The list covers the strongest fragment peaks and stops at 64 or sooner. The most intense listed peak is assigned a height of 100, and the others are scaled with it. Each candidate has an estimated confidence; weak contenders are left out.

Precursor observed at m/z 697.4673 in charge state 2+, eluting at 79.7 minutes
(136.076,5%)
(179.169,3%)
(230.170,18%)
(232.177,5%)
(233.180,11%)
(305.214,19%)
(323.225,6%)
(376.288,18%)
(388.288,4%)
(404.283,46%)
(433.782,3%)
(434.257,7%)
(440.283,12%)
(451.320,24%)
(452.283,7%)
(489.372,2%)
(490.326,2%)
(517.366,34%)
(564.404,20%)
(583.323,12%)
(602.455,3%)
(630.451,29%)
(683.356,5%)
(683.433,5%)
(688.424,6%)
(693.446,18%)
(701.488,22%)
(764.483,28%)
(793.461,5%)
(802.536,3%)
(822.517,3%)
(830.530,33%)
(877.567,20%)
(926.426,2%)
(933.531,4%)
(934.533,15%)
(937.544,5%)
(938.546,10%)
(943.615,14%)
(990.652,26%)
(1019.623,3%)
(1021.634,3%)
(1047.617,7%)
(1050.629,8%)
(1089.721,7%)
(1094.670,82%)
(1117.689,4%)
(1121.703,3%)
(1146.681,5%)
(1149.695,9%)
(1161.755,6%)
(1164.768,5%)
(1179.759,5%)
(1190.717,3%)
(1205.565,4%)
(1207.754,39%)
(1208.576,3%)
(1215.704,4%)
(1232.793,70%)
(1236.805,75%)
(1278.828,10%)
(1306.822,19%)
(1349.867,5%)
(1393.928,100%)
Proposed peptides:
* (tmtpro)-VLLAELK(tmtpro) (confident)
Elemental formula: C53[13C]14H118N10[15N]4O16 | Error: -0.1 ppm | Matched intensity: 46% | Bond coverage: 6 of 6 | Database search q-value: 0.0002 | Precursor neutral mass: 1392.920 Da | Order not shown by the fragments: none
Annotated peaks:
- tag ion, 305.214
- a1+, 376.288
- b1+, 404.283
- y1+, 451.320
- a2+, 489.372
- b2+, 517.366
- y2+, 564.404
- a3+, 602.455
- b3+, 630.451
- y3+, 693.446
- b4+, 701.488
- y4+, 764.483
- a5+, 802.536
- b5+, 830.530
- y5+, 877.567
- b6+, 943.615
- y6+, 990.652
- p+, 1393.928

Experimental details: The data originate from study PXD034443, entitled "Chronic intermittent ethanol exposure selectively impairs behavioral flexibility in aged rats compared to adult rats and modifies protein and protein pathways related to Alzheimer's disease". Organism(s): Rattus norvegicus. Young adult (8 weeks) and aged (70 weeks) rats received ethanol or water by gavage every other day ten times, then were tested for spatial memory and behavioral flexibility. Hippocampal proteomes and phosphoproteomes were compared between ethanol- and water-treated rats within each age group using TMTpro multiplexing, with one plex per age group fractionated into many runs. Sample conditions: material: hippocampus; time: aged (70 weeks old at start); tmt mix: ethanol gavage and water gavage rats; fraction: 16. The enzyme used for digestion was trypsin. Recorded on Q Exactive HF.